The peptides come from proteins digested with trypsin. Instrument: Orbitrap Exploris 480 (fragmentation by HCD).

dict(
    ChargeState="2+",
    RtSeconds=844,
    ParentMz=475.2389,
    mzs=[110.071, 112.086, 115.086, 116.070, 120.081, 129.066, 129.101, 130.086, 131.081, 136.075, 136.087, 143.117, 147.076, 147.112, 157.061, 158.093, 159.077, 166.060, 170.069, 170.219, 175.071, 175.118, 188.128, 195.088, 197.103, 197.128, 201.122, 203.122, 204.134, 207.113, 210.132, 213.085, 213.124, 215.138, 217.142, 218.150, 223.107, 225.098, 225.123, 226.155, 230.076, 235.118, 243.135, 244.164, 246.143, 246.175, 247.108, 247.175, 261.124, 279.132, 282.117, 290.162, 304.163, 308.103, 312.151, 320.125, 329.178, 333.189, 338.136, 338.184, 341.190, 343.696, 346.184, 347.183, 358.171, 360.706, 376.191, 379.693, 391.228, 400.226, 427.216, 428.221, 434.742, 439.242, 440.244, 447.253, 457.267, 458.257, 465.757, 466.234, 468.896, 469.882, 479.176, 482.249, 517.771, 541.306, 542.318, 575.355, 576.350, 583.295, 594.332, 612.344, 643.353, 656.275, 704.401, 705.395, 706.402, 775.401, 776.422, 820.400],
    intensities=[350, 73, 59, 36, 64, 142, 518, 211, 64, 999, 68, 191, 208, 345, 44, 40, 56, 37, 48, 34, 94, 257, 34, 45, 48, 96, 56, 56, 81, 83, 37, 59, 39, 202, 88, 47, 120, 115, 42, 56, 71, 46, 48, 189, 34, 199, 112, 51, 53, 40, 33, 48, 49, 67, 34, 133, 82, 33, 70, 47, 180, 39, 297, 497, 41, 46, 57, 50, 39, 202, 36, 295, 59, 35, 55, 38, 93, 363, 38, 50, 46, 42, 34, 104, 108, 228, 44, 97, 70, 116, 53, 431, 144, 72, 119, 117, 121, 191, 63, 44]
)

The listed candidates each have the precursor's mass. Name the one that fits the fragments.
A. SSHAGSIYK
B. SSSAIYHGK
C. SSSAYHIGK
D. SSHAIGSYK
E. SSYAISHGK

E
Per candidate, the matched b and y ions number 3 for A, 5 for B, 4 for C, 3 for D and 9 for E.

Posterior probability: 99%
Identified fragments: y1+ = 147.112 | y2+ = 204.134 | y3+ = 341.190 | y4+ = 428.221 | y5+ = 541.306 | y6+ = 612.344 | y7+ = 775.401 | b2+ = 175.071 | b3+ = 338.136 | y1-H2O+ = 129.101 | y1-NH3+ = 130.086 | y6-H2O+ = 594.332 | y7-NH3++ = 379.693 | b2-H2O+ = 157.061 | b3-H2O+ = 320.125 | a2+ = 147.076 | prec-H2O++ = 466.234 | internal SHG = 282.117 | H immonium = 110.071 | Y immonium = 136.075